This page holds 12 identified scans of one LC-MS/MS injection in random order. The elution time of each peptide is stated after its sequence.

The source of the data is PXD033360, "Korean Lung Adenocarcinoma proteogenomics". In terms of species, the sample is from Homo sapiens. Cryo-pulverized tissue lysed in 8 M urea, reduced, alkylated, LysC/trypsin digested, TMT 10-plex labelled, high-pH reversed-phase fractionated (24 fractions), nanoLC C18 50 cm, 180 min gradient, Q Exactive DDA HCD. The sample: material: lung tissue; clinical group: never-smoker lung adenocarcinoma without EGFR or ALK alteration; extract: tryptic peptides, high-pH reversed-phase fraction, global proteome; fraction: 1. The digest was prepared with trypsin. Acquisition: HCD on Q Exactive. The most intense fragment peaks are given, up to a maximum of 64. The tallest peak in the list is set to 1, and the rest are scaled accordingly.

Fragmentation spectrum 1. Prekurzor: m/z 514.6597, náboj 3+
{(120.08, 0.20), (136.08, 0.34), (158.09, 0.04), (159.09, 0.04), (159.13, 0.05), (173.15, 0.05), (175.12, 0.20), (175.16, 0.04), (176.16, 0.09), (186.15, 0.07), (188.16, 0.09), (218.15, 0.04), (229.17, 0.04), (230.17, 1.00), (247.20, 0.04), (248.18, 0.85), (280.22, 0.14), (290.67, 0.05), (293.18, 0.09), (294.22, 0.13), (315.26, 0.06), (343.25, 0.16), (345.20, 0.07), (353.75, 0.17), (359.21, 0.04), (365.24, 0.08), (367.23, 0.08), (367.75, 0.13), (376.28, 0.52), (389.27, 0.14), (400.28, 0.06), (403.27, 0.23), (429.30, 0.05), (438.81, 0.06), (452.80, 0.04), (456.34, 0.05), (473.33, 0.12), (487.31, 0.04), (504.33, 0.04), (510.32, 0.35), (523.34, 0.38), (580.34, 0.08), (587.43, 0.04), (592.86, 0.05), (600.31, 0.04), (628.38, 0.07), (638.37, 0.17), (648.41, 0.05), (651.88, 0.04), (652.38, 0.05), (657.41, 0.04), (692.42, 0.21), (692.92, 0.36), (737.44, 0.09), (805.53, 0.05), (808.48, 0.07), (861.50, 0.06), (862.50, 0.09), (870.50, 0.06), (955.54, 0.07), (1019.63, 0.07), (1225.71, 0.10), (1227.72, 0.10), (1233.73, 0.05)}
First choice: (+229.16)-K(+229.16)FAVDFK(+229.16)
Reliability: firm
Ions assigned: 230.17 = whole tag, 376.28 = y1, 523.34 = y2, 510.32 = b5++, 403.27 = b3++, 120.08 = imm(F), 638.37 = y3, 367.75 = b2++, 294.22 = b1++, 737.44 = y4, 1019.63 = b5, 808.48 = y5, 955.54 = y6, 805.53 = b3, 452.80 = b4++, 587.43 = b1
Retention time: 135.7 min

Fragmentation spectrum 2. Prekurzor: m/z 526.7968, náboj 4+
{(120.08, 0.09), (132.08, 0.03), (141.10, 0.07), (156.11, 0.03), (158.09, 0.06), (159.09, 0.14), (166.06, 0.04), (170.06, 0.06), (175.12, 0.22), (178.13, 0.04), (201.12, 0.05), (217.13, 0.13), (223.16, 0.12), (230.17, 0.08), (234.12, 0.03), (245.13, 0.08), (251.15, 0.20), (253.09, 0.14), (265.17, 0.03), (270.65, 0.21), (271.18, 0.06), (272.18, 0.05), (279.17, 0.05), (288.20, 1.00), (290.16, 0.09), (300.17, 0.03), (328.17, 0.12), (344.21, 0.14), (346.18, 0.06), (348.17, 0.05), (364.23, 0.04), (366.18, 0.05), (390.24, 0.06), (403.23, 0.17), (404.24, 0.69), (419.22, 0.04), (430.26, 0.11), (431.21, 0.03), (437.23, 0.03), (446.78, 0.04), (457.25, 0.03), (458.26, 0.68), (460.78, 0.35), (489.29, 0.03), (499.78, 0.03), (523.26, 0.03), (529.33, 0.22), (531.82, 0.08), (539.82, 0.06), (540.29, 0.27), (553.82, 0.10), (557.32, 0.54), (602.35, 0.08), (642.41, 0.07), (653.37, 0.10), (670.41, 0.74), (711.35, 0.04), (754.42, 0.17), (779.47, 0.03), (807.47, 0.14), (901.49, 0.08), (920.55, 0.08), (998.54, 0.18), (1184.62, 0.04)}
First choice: (+229.16)-NNVLHLWPFTIHDLR
Reliability: firm
Ions assigned: 288.20 = y2, 670.41 = b4, 404.24 = b5++, 458.26 = b2, 557.32 = b3, 460.78 = b6++, 540.29 = y4, 529.33 = a3, 175.12 = y1, 270.65 = y4++, 251.15 = int. LH, 998.54 = y8, 403.23 = y3, 754.42 = y6, 253.09 = int. HD, 159.09 = imm(W), 344.21 = b1, 807.47 = b5, 217.13 = int. PF-CO, 223.16 = int. LH-CO, 328.17 = int. PFT-H2O, 430.26 = a2, 553.82 = b7++, 653.37 = y5, 120.08 = imm(F), 230.17 = whole tag, 602.35 = b8++, 901.49 = y7, 245.13 = int. PF, 920.55 = b6, 642.41 = a4, 346.18 = int. PFT, 271.18 = y2-NH3, 158.09 = y1-NH3, 272.18 = int. LW-CO, 366.18 = int. IHD, 364.23 = int. LHL, 711.35 = int. PFTIHD, 1184.62 = y9, 437.23 = int. HLW, 523.26 = y4-NH3, 779.47 = a5, 499.78 = y8++, 431.21 = int. WPF, 300.17 = int. LW
Retention time: 160.0 min

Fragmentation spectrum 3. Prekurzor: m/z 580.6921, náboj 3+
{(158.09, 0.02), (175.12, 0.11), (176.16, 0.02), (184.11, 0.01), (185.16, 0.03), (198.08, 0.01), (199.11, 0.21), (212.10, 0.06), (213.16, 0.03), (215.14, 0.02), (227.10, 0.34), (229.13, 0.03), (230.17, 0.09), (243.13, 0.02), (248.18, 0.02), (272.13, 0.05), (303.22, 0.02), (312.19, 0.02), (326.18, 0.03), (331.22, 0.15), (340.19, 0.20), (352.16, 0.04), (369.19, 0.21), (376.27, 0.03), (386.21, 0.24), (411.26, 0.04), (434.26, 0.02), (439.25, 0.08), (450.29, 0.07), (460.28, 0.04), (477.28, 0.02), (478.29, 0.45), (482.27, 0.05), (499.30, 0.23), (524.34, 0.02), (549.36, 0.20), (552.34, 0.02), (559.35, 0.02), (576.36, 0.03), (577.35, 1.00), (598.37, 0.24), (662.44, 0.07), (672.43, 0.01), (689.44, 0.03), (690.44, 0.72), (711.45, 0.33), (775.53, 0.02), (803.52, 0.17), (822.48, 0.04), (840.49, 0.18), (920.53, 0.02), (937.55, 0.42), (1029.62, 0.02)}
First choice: (+229.16)-TFVIIPELVLPNR
Reliability: firm
Ions assigned: 577.35 = b3, 690.44 = b4, 478.29 = b2, 937.55 = y8, 227.10 = int. PE, 711.45 = y6, 598.37 = y5, 386.21 = y3, 499.30 = y4, 199.11 = int. PE-CO, 369.19 = y3-NH3, 549.36 = a3, 340.19 = int. IPE, 840.49 = y7, 803.52 = b5, 331.22 = b1, 175.12 = y1, 230.17 = whole tag, 439.25 = int. PELV, 662.44 = a4, 450.29 = a2, 212.10 = int. PN, 482.27 = y4-NH3, 272.13 = y2-NH3, 460.28 = b2-H2O, 822.48 = y7-H2O, 185.16 = int. VI-CO, 213.16 = int. VI, 1029.62 = b7, 243.13 = int. EL, 158.09 = y1-NH3, 775.53 = a5, 303.22 = a1, 215.14 = int. EL-CO, 920.53 = y8-NH3, 552.34 = int. PELVL, 559.35 = b3-H2O, 184.11 = int. PN-CO, 672.43 = b4-H2O
Retention time: 176.8 min

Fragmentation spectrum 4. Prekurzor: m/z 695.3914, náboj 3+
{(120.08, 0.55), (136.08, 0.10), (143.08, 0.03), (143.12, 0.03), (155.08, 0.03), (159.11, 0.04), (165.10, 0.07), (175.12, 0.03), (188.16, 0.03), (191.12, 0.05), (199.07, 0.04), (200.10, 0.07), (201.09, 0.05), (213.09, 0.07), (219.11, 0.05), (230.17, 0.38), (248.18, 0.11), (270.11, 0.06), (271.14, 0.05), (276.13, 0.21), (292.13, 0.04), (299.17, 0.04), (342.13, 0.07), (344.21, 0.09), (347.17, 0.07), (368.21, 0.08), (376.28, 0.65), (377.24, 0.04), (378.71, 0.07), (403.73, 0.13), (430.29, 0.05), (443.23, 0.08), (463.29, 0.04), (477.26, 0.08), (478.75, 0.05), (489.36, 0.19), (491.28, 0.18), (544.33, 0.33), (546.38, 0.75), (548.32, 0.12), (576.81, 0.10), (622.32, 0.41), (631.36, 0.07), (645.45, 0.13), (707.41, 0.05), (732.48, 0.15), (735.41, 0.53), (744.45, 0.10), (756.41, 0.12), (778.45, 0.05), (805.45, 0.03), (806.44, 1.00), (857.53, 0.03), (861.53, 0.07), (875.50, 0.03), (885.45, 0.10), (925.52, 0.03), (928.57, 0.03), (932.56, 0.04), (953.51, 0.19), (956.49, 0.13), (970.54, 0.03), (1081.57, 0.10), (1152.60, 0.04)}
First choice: (+229.16)-NFMLAFQAAESVGIK(+229.16)
Reliability: firm
Ions assigned: 806.44 = b5, 546.38 = y3, 376.28 = y1, 120.08 = imm(F), 735.41 = b4, 622.32 = b3, 230.17 = whole tag, 276.13 = int. FQ, 489.36 = y2, 953.51 = b6, 491.28 = b2, 732.48 = y5, 645.45 = y4, 1081.57 = b7, 344.21 = b1, 200.10 = int. QA, 861.53 = y6, 347.17 = int. AFQ, 707.41 = a4, 778.45 = a5, 201.09 = int. AE, 219.11 = int. AF, 271.14 = int. QAA, 191.12 = int. AF-CO, 463.29 = a2, 932.56 = y7, 1152.60 = b8, 925.52 = a6, 143.08 = int. AA
Retention time: 176.2 min

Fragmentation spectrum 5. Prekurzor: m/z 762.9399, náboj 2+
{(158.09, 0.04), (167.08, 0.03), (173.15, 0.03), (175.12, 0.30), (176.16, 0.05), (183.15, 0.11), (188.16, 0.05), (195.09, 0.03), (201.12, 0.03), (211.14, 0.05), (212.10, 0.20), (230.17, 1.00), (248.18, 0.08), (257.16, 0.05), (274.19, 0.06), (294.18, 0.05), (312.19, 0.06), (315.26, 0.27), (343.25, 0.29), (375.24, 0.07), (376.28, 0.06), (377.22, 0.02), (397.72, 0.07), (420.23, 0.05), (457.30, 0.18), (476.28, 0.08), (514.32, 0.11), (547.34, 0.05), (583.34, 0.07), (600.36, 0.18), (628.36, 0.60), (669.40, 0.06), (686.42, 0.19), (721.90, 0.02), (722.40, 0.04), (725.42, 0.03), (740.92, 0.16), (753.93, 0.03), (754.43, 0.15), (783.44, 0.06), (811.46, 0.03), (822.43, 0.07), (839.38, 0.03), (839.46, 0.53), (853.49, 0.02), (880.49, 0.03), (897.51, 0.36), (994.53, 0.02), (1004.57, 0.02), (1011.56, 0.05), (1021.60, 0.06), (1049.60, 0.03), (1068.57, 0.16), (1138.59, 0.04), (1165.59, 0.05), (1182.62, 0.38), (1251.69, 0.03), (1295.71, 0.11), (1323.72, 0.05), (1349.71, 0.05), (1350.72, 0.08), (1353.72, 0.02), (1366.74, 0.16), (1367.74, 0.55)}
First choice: (+229.16)-INGNPNPITTVR
Reliability: firm
Ions assigned: 230.17 = whole tag, 628.36 = b4, 839.46 = b6, 1182.62 = y11, 897.51 = y8, 175.12 = y1, 343.25 = b1, 315.26 = a1, 212.10 = int. NP, 686.42 = y6, 457.30 = b2, 600.36 = a4, 1068.57 = y10, 754.43 = prec-NH3++, 514.32 = b3, 183.15 = int. PI-CO, 476.28 = y4, 375.24 = y3, 822.43 = b6-NH3, 312.19 = int. PIT, 274.19 = y2, 1021.60 = a8, 783.44 = y7-NH3, 669.40 = y6-NH3, 1011.56 = y9, 1165.59 = y11-NH3, 294.18 = int. PIT-H2O, 257.16 = y2-NH3, 211.14 = int. PI, 158.09 = y1-NH3, 201.12 = int. TV, 880.49 = y8-NH3, 811.46 = a6, 1251.69 = b10, 725.42 = b5, 753.93 = prec-H2O++, 1049.60 = b8, 994.53 = y9-NH3
Retention time: 120.0 min

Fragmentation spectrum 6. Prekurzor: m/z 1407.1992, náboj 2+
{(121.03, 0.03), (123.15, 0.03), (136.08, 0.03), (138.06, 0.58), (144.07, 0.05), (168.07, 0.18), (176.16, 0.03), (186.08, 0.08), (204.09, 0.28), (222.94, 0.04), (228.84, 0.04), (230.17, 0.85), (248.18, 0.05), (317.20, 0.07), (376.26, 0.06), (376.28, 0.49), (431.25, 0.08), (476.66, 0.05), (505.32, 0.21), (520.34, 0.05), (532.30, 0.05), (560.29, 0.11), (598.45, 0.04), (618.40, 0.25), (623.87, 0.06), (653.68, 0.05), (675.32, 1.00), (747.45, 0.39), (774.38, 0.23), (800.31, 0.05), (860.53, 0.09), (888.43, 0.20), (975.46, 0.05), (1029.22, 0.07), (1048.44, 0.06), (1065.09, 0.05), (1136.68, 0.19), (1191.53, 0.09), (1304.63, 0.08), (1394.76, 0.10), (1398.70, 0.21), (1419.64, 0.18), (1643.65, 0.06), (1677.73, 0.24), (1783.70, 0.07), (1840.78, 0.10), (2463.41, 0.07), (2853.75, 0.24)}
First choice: (+229.16)-SNEDVNSSELDEEYLIELEK(+229.16)
Reliability: firm
Ions assigned: 675.32 = b4, 230.17 = whole tag, 376.28 = y1, 747.45 = y4, 618.40 = y3, 1677.73 = b13, 774.38 = b5, 1398.70 = prec-NH3++, 505.32 = y2, 888.43 = b6, 1136.68 = y7, 1419.64 = b11, 560.29 = b3, 1840.78 = b14, 1394.76 = y9, 860.53 = y5, 1191.53 = b9, 431.25 = b2, 317.20 = b1, 975.46 = b7, 532.30 = a3, 136.08 = imm(Y)
Retention time: 165.5 min

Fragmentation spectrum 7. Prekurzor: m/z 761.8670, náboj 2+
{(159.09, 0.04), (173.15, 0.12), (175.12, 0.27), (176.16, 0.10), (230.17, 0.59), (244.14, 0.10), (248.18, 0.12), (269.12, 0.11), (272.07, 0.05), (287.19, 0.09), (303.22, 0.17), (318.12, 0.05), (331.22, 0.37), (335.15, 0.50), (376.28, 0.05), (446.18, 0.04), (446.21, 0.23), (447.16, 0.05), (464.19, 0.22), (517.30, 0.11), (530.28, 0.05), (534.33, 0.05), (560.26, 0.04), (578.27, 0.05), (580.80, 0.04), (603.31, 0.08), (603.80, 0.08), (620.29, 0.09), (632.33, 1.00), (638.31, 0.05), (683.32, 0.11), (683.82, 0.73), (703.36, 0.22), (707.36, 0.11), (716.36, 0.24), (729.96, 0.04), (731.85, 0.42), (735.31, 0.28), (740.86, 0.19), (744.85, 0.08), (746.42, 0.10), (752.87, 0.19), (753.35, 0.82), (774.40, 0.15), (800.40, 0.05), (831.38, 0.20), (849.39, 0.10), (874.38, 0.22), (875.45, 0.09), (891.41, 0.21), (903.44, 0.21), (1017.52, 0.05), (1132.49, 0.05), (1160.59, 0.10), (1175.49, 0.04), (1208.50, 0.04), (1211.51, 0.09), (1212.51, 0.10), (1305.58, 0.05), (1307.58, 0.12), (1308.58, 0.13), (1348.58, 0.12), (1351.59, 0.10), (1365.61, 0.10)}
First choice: (+229.16)-TWDAAEREC(+57.02)R
Reliability: firm
Ions assigned: 632.33 = b3, 753.35 = prec-NH3++, 230.17 = whole tag, 335.15 = y2, 331.22 = b1, 175.12 = y1, 446.21 = y7++, 464.19 = y3, 703.36 = b4, 874.38 = y7-NH3, 903.44 = b6, 891.41 = y7, 752.87 = prec-H2O++, 303.22 = a1, 774.40 = b5, 517.30 = b2, 620.29 = y4, 875.45 = a6, 447.16 = y3-NH3, 530.28 = b7++, 318.12 = y2-NH3, 446.18 = y3-H2O, 1175.49 = y9-NH3, 159.09 = imm(W)
Retention time: 90.5 min

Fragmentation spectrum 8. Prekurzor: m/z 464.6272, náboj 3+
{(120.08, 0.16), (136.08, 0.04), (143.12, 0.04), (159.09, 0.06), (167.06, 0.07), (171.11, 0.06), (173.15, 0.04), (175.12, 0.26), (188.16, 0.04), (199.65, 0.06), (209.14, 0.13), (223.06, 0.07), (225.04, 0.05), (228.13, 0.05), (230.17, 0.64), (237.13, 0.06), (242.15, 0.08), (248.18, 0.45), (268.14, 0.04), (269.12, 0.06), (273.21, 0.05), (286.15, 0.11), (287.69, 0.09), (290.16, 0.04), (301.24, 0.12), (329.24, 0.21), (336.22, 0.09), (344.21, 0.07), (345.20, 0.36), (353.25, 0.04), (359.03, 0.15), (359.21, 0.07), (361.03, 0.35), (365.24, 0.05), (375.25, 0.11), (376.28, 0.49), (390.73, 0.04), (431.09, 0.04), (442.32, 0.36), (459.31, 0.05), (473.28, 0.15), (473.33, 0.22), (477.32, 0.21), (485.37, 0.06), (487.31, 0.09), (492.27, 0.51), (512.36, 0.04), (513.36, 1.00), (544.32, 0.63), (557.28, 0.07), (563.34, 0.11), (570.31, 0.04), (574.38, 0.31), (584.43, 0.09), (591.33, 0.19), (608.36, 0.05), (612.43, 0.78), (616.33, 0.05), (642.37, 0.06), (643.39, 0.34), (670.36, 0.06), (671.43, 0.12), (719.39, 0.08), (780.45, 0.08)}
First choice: (+229.16)-VLAVHVAGLQR
Reliability: firm
Ions assigned: 513.36 = b3, 612.43 = b4, 230.17 = whole tag, 544.32 = y5, 442.32 = b2, 643.39 = y6, 175.12 = y1, 329.24 = b1, 473.28 = y4, 301.24 = a1, 375.25 = b5++, 286.15 = y2-NH3, 584.43 = a4, 242.15 = int. AGL, 780.45 = y7, 485.37 = a3, 228.13 = int. VAG, 390.73 = y7++
Retention time: 125.4 min

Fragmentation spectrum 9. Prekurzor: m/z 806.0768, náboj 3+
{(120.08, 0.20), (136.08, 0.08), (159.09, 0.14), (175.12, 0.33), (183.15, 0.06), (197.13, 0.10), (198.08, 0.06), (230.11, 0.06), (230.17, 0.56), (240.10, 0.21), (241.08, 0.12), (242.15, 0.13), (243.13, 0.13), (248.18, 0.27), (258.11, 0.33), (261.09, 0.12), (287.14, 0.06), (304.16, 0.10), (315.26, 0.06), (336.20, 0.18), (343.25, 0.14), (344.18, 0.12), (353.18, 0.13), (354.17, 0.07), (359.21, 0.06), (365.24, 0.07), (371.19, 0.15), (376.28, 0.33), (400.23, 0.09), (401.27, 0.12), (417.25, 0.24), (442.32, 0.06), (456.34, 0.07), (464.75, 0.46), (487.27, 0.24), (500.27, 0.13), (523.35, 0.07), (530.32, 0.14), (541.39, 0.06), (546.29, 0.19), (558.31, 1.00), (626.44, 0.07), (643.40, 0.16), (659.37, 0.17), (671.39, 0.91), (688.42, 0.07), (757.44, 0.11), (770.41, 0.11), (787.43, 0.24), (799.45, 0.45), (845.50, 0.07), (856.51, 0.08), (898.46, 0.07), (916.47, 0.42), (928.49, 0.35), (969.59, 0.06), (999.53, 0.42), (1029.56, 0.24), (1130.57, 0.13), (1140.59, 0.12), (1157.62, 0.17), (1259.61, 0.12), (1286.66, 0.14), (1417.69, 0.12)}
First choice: (+229.16)-EQALQEAMEQLEQLELER
Reliability: firm
Ions assigned: 558.31 = b3, 671.39 = b4, 230.17 = whole tag, 799.45 = b5, 999.53 = b7, 916.47 = y7, 928.49 = b6, 258.11 = int. QE, 175.12 = y1, 417.25 = y3, 487.27 = b2, 787.43 = y6, 1029.56 = y8, 240.10 = int. QE-H2O, 546.29 = y4, 659.37 = y5, 1157.62 = y9, 643.40 = a4, 371.19 = int. LQE, 1286.66 = y10, 530.32 = a3, 243.13 = int. LE, 242.15 = int. LQ, 353.18 = int. LQE-H2O, 1130.57 = b8, 261.09 = int. ME, 1417.69 = y11, 1259.61 = b9, 1140.59 = y9-NH3, 770.41 = y6-NH3, 304.16 = y2, 898.46 = y7-H2O, 287.14 = y2-NH3, 230.11 = int. QE-CO, 359.21 = b1
Retention time: 179.2 min

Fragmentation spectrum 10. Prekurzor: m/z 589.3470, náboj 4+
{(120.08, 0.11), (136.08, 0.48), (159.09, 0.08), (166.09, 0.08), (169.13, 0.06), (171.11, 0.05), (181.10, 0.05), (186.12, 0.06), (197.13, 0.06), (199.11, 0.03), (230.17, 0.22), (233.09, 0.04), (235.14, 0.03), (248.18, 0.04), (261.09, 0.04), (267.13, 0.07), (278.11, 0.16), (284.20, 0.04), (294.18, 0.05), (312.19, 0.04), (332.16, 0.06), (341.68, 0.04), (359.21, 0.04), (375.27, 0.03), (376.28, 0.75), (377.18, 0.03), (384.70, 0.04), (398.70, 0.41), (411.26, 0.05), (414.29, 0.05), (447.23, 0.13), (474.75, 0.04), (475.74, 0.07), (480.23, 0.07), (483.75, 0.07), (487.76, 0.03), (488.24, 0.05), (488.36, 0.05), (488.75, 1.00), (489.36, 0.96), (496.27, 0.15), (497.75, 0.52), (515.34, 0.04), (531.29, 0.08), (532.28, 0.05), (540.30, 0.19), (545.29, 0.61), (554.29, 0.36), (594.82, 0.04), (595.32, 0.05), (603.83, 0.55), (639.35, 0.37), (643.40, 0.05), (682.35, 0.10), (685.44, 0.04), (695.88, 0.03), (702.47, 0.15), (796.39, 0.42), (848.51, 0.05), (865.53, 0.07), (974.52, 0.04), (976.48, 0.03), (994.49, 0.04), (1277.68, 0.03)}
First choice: (+229.16)-EHWNPTIVALVYNVLK(+229.16)
Reliability: firm
Ions assigned: 488.75 = b6-H2O++, 489.36 = y2, 376.28 = y1, 545.29 = b7-H2O++, 603.83 = b8++, 497.75 = b6++, 136.08 = imm(Y), 796.39 = b4, 398.70 = b4++, 639.35 = b9++, 554.29 = b7++, 230.17 = whole tag, 278.11 = int. YN, 496.27 = b2, 702.47 = y4, 447.23 = b5++, 682.35 = b3, 159.09 = imm(W), 865.53 = y5, 181.10 = int. PT-H2O, 294.18 = int. PTI-H2O, 848.51 = y5-NH3, 595.32 = b8-H2O++ M+1, 411.26 = int. PTIV, 171.11 = int. VA, 284.20 = int. IVA, 359.21 = b1, 312.19 = int. PTI, 685.44 = y4-NH3, 994.49 = b6, 341.68 = b3++, 594.82 = b8-H2O++, 377.18 = int. VYN, 1277.68 = b9, 199.11 = int. PT, 695.88 = b10++, 976.48 = b6-H2O
Retention time: 176.8 min

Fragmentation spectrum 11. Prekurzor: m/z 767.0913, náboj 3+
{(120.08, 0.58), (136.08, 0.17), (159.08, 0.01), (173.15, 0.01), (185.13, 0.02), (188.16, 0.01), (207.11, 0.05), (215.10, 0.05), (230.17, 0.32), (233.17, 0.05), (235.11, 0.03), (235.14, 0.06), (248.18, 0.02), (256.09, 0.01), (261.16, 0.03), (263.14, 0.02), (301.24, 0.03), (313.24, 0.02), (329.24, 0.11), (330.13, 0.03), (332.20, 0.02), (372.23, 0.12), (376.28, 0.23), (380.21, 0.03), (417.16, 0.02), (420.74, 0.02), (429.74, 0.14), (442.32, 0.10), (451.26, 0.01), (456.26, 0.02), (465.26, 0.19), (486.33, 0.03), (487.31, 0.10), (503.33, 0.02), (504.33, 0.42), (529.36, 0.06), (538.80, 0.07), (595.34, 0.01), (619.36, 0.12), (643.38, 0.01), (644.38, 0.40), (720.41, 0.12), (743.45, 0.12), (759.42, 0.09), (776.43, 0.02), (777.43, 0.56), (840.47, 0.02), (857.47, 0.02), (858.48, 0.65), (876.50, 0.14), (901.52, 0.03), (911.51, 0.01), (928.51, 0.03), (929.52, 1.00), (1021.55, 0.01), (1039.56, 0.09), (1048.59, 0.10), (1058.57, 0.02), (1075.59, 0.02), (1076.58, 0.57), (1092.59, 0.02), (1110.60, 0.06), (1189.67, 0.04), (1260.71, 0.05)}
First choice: (+229.16)-VLSDVDAFIAYVGTDQK(+229.16)
Reliability: firm
Ions assigned: 929.52 = b7, 858.48 = b6, 120.08 = imm(F), 1076.58 = b8, 777.43 = y5, 504.33 = y2, 644.38 = b4, 230.17 = whole tag, 376.28 = y1, 136.08 = imm(Y), 876.50 = y6, 619.36 = y3, 720.41 = y4, 743.45 = b5, 329.24 = b1, 442.32 = b2, 487.31 = y2-NH3, 1048.59 = a8, 1039.56 = y7, 759.42 = y5-H2O, 529.36 = b3, 1110.60 = y8, 235.14 = int. YV-CO, 215.10 = int. DV, 1260.71 = b10, 207.11 = int. AY-CO, 233.17 = int. FI-CO, 1189.67 = b9, 235.11 = int. AY, 301.24 = a1, 901.52 = a7, 486.33 = y2-H2O, 261.16 = int. FI, 380.21 = y5-H2O++, 330.13 = int. DVD, 263.14 = int. YV, 185.13 = int. IA, 840.47 = b6-H2O, 1058.57 = b8-H2O, 1092.59 = y8-H2O, 417.16 = int. SDVD, 332.20 = int. AFI, 159.08 = int. GT, 1021.55 = y7-H2O, 911.51 = b7-H2O
Retention time: 179.8 min

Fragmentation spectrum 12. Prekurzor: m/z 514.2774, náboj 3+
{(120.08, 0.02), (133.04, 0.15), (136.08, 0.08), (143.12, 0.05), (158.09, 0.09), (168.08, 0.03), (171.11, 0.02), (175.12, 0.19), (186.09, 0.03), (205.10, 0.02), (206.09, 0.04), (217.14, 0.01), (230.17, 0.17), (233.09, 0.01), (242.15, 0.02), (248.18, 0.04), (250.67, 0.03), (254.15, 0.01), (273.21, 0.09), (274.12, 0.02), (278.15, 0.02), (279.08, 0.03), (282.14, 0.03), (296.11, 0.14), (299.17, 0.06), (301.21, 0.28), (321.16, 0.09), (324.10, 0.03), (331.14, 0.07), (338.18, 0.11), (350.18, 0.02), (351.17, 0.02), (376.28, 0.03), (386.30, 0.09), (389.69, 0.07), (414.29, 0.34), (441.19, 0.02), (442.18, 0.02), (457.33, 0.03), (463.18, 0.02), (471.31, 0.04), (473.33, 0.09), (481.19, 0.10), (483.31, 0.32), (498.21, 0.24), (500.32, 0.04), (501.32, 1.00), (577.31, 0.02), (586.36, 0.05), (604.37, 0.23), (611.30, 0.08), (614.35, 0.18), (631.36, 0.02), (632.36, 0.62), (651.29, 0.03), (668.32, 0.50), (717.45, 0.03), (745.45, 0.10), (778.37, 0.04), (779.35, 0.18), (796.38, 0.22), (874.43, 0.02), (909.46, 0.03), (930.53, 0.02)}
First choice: (+229.16)-AISMLQGLC(+57.02)YR
Reliability: firm
Ions assigned: 501.32 = b3, 632.36 = b4, 668.32 = y5, 414.29 = b2, 483.31 = b3-H2O, 301.21 = b1, 498.21 = y3, 604.37 = a4, 796.38 = y6, 175.12 = y1, 614.35 = b4-H2O, 779.35 = y6-NH3, 230.17 = whole tag, 133.04 = imm(C(cam)), 296.11 = int. C(+57.02)Y-CO, 338.18 = y2, 745.45 = b5, 481.19 = y3-NH3, 273.21 = a1, 473.33 = a3, 321.16 = y2-NH3, 386.30 = a2, 158.09 = y1-NH3, 136.08 = imm(Y), 611.30 = y4, 331.14 = int. GLC(+57.02), 299.17 = int. LQG, 143.12 = int. GL-CO, 324.10 = int. C(+57.02)Y, 717.45 = a5, 909.46 = y7, 186.09 = int. QG, 651.29 = y5-NH3, 242.15 = int. LQ, 274.12 = int. LC(+57.02), 171.11 = int. GL, 930.53 = b7
Retention time: 158.8 min